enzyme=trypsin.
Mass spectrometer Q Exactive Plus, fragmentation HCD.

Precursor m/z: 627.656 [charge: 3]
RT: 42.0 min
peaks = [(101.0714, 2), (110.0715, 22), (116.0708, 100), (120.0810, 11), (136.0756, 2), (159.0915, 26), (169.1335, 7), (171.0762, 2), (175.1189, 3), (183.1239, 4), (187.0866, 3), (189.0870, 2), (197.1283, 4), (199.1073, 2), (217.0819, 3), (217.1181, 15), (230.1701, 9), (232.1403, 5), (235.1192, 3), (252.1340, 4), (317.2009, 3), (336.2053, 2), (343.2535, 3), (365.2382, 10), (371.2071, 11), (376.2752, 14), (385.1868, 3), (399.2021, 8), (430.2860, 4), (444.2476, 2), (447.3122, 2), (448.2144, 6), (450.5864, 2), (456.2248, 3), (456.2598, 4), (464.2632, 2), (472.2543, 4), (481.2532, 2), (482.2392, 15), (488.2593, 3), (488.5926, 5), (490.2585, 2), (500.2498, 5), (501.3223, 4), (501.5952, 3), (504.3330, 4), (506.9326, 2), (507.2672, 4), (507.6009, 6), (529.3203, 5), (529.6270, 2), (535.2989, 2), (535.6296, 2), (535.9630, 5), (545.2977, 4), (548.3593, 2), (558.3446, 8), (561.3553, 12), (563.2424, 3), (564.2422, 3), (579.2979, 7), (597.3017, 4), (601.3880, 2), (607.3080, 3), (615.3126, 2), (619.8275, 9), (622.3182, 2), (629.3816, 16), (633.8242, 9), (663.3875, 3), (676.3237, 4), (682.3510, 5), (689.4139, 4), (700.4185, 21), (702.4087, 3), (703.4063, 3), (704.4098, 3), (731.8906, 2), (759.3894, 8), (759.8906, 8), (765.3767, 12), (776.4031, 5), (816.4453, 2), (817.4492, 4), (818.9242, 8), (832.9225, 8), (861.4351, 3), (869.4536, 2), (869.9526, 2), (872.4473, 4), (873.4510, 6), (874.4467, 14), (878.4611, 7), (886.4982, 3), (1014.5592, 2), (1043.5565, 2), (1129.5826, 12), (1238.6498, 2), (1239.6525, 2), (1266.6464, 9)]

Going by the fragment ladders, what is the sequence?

The uncharged mass of the precursor at m/z 627.656 (3+) is 1879.946 Da.

Stepping through the y ions from the C-terminus, beginning from water plus a proton (19.018):
y1 116.0708: +97.0530 = P
y2 217.1181: +101.0473 = T
y? 615.3126: +398.1945 = a gap (residues unknown)
From: last y ion; to: whole peptide (MH+); difference: 1265.64 = a gap (residues unknown)

Stepping through the b ions from the N-terminus, beginning from a proton (1.007):
b1 317.2009: +316.1936 = S with the terminal +229.16
b2 430.2860: +113.0851 = L/I
b3 501.3223: +71.0363 = A
b4 558.3446: +57.0223 = G
b5 629.3816: +71.0370 = A
b6 700.4185: +71.0369 = A
b7 886.4982: +186.0797 = W
b8 1014.5592: +128.0610 = Q
b9 1129.5826: +115.0234 = D
b10 1266.6464: +137.0638 = H

Result: [TMT6plex]-SLAGAAWQDH(398.1945 Da)TP, incomplete where a mass is shown. Read L as L or I.

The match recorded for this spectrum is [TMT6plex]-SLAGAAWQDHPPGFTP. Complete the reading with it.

PPGF accounts for the 398.1945 gap (calc. 398.195).
Total: 1879.942 Da calculated, 1879.946 Da from the precursor.

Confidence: 99%
Ions assigned: 116.0708 y1+ | 217.1181 y2+ | 615.3126 y6+ | 317.2009 b1+ | 430.2860 b2+ | 501.3223 b3+ | 558.3446 b4+ | 629.3816 b5+ | 700.4185 b6+ | 886.4982 b7+ | 1014.5592 b8+ | 1129.5826 b9+ | 1266.6464 b10+ | 633.8242 b10++ | 682.3510 b11++ | 759.3894 b13++ | 832.9225 b14++ | 199.1073 y2-H2O+ | 500.2498 y5-H2O+ | 597.3017 y6-H2O+ | 874.4467 b15-H2O++ | 601.3880 a5+ | 1238.6498 a10+ | 235.1192 int. HP | 252.1340 int. PPG | 399.2021 int. PPGF | 101.0714 immonium Q | 110.0715 immonium H | 120.0810 immonium F | 159.0915 immonium W | 230.1701 whole tag | 759.8906 b13++ M+1 | 1239.6525 a10+ M+1